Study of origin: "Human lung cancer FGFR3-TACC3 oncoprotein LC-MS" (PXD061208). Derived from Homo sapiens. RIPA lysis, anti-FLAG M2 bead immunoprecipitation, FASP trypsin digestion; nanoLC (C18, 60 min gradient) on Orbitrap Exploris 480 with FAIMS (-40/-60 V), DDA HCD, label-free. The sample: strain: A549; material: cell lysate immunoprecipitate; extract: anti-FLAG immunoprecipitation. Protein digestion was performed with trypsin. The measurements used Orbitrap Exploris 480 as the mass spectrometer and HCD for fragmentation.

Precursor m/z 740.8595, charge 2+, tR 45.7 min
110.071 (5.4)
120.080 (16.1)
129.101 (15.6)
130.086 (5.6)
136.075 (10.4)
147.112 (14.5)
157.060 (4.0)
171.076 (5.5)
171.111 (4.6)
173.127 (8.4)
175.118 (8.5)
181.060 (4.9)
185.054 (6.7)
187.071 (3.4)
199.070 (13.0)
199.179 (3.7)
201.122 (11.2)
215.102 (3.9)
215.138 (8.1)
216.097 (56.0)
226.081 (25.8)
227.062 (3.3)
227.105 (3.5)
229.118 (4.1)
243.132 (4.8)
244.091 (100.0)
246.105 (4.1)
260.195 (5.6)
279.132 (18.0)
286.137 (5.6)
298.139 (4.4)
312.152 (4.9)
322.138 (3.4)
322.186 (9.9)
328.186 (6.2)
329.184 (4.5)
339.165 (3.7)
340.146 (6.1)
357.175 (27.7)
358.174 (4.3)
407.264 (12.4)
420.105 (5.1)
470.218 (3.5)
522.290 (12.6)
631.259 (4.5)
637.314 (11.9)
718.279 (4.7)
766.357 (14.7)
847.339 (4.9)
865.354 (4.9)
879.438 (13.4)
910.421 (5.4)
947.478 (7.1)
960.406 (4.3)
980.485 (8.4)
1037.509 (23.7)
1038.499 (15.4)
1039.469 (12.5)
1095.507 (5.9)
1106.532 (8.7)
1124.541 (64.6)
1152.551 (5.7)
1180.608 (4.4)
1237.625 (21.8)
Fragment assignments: [(147.112, "y1 +K"), (260.195, "y2 +L"), (407.264, "y3 +F"), (522.290, "y4 +D"), (637.314, "y5 +D"), (766.357, "y6 +E"), (879.438, "y7 +L"), (980.485, "y8 +T"), (1037.509, "y9 +G"), (1124.541, "y10 +S"), (1237.625, "y11 +I"), (244.091, "b2 +NE"), (357.175, "b3 +I"), (129.101, "y1-18"), (130.086, "y1-17"), (1106.532, "y10-18"), (226.081, "b2-18"), (227.062, "b2-17"), (339.165, "b3-18"), (340.146, "b3-17"), (216.097, "a2"), (173.127, "int(IS-28)"), (201.122, "int(IS)"), (215.138, "int(TL)"), (243.132, "int(EI)"), (246.105, "int(SGT)"), (120.080, "immonium F")]
Suggested sequence: NEISGTLEDDFLK
Estimated confidence: 0.99
Modifications: none; Chemical formula: C64H101N15O25; Theoretical neutral mass: 1479.7093 Da; Intensity explained: 69%; Backbone bonds with an ion: 11 of 12; Species: Homo sapiens; Measured neutral mass: 1479.704 Da